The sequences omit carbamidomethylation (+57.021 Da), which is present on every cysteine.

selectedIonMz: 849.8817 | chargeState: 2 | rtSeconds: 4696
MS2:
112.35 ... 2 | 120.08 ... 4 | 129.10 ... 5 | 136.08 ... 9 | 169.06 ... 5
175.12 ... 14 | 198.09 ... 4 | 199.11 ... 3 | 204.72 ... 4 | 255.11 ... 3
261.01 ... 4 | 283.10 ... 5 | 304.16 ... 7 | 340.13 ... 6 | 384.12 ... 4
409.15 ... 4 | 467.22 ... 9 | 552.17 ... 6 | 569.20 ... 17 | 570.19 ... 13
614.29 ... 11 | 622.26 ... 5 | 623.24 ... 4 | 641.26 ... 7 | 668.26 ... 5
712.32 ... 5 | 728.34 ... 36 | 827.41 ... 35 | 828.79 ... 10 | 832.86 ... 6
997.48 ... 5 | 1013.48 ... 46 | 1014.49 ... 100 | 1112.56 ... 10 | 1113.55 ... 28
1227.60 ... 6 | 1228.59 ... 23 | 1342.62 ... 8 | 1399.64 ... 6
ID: EGGGGNDVWVNFYER
Est. probability: 99%
Share of listed intensity explained: 45% | Cleavages seen: 8 of 14 | Protein: Splicesome-associated protein, putative (TGME49_221950, A0A125YUB5) | Order not shown by the fragments: E1-D7
Identified fragments:
1013.48 → y7
728.34 → y5
827.41 → y6
569.20 → b7-H2O
175.12 → y1
614.29 → y4
1112.56 → y8
467.22 → y3
136.08 → imm. Y
304.16 → y2
340.13 → b5-H2O
283.10 → b4-H2O
668.26 → b8-H2O
169.06 → b2-H2O
120.08 → imm. F

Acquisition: Sample from Toxoplasma gondii ME49. Conditions of this sample: strain: ME49; extract: in-gel tryptic digest. Digested with trypsin. The instrument in this experiment was Orbitrap Eclipse.